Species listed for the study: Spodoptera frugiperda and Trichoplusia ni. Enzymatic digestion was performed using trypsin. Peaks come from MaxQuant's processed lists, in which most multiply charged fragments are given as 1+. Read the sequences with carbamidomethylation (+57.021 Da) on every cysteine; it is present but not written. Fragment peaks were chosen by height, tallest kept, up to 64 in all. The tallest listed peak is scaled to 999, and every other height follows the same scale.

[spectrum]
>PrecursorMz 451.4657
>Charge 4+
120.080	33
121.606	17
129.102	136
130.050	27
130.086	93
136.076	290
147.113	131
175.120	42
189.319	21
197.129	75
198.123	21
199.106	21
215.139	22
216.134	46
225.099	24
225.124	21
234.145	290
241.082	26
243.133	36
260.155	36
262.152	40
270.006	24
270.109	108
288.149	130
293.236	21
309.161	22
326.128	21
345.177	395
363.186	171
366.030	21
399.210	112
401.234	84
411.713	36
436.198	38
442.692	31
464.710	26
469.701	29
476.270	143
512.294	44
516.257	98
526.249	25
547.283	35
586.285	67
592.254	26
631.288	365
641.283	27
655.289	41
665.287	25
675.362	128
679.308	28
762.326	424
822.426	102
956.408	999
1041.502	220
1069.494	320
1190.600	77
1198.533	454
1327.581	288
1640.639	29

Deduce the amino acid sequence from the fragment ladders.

Taking the precursor at m/z 451.4657 with its charge of 4+, we get a neutral mass of 1801.834 Da.

In the y series, reading runs from the C-terminus and begins at water plus a proton (19.018):
y1 147.113: +128.095 = K
y2 234.145: +87.032 = S
y3 363.186: +129.041 = E
y4 476.270: +113.084 = L/I
MH+ exceeds the last y ion by 1326.57, corresponding to a gap (residues unknown)

The b series goes from the N-terminus, and its starting value is a proton (1.007):
b2 288.149: +287.142 = a gap that could be M + R, or T + W
b3 401.234: +113.085 = L/I
b4 516.257: +115.023 = D
b5 631.288: +115.031 = D
b6 762.326: +131.038 = M
b8 956.408: +194.082 = a gap that could be G + H
b9 1069.494: +113.086 = L/I
b10 1198.533: +129.039 = E
b11 1327.581: +129.048 = E

What the steps support is <gap 287.142>LDDM<gap 194.082>LEELESK; they leave the rest open. Each L may be isoleucine.

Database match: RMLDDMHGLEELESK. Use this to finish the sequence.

Gap 287.142 -> RM (287.142)
Gap 194.082 -> HG (194.080)
The peptide's calculated mass is 1801.834 Da.

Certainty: near certain, 99%
Assigned peaks: 129.102 (y1-H2O); 130.086 (y1-NH3); 147.113 (y1); 215.139 (int(LE-CO)); 216.134 (y2-H2O); 225.124 (int(LE-H2O)); 234.145 (y2); 243.133 (int(LE)); 260.155 (a2); 288.149 (b2); 326.128 (int(MHG)); 345.177 (y3-H2O); 363.186 (y3); 401.234 (b3); 469.701 (b8-H2O^2); 476.270 (y4); 516.257 (b4); 526.249 (b9-H2O^2); 631.288 (b5); 655.289 (b11-H2O^2); 762.326 (b6); 956.408 (b8); 1041.502 (a9); 1069.494 (b9); 1198.533 (b10); 1327.581 (b11)